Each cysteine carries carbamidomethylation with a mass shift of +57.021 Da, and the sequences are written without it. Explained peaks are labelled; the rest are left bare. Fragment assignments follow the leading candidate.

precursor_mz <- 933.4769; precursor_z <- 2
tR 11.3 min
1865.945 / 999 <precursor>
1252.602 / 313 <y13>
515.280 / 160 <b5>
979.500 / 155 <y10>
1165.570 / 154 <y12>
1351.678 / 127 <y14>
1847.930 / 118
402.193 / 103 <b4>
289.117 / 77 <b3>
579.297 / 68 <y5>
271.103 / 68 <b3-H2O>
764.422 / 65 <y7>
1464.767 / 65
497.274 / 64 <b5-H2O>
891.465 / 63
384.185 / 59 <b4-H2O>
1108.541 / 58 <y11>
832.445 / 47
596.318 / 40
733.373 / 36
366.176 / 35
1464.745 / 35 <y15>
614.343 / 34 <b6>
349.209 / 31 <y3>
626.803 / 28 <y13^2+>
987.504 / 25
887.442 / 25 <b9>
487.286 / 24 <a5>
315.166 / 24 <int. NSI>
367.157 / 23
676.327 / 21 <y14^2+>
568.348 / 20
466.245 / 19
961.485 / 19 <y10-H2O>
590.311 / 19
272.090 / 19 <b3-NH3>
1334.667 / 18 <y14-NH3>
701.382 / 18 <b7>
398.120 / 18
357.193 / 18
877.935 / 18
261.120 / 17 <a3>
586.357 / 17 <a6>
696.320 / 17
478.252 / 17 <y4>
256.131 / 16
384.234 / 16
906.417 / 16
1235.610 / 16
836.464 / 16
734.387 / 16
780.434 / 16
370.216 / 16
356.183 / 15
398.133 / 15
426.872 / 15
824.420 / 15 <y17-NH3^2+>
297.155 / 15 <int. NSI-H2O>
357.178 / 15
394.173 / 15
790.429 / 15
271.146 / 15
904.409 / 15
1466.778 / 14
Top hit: SNSILVSGESGAGKTETTK - very strong
Formula: C76H132N22O32 | Error: +0.8 ppm | Observed mass: 1864.939 Da

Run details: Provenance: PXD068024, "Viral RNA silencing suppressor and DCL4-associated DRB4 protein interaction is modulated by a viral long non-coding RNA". The sample originates from Nicotiana benthamiana. Experimental condition: material: leaf; treatment: TurboID-EYFP-p14 (bait); extract: streptavidin enrichment of biotinylated proteins; dose: 200 µM biotin; time: 40 h post-infiltration plus 6 h biotin; method: timsTOF Pro 2, DDA. enzyme=trypsin.